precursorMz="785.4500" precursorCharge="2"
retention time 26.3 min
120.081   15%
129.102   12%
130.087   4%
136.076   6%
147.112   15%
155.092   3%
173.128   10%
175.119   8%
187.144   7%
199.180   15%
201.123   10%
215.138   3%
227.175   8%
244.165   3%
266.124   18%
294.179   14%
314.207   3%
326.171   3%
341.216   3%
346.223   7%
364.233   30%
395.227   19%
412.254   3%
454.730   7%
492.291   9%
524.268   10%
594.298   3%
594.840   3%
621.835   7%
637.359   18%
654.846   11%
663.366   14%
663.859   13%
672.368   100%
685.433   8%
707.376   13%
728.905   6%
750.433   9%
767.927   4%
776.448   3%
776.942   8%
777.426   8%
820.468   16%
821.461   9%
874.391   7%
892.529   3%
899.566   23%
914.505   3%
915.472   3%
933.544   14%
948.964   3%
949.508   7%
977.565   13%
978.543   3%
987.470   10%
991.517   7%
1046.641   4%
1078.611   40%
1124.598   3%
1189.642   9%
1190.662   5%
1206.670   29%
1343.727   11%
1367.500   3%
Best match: LIHQTNLILQ(deam)TFK
Probability: 0.99
Modifications: deamidation on Q10
Mass error: -4.6 ppm
Intensity explained: 72%
Cleavages seen: 12 of 12
Protein match: Programmed cell death protein 10 (PDCD10, Q9BUL8)
Species: Homo sapiens
Residues whose order the peaks leave open: none
Explained peaks: 120.081 (imm F), 129.102 (y1-H2O), 130.087 (y1-NH3), 147.112 (y1), 199.180 (a2), 227.175 (b2), 266.124 (internal HQ), 294.179 (y2), 341.216 (internal NLI), 346.223 (b3-H2O), 364.233 (b3), 395.227 (y3), 492.291 (b4), 524.268 (y4), 594.840 (y10-H2O²⁺), 637.359 (y5), 663.366 (y11-H2O²⁺), 663.859 (y11-NH3²⁺), 672.368 (y11²⁺), 707.376 (b6), 728.905 (y12²⁺), 750.433 (y6), 776.448 (precursor-H2O²⁺), 776.942 (precursor-NH3²⁺), 820.468 (b7), 933.544 (b8), 977.565 (y8), 1046.641 (b9), 1078.611 (y9), 1189.642 (y10-NH3), 1206.670 (y10), 1343.727 (y11)

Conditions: The sample was obtained from Homo sapiens. Experimental condition: run type: fraction series; strain: HEK293; material: cells; fraction: 22. Proteolysis: trypsin. Dissociation method: HCD.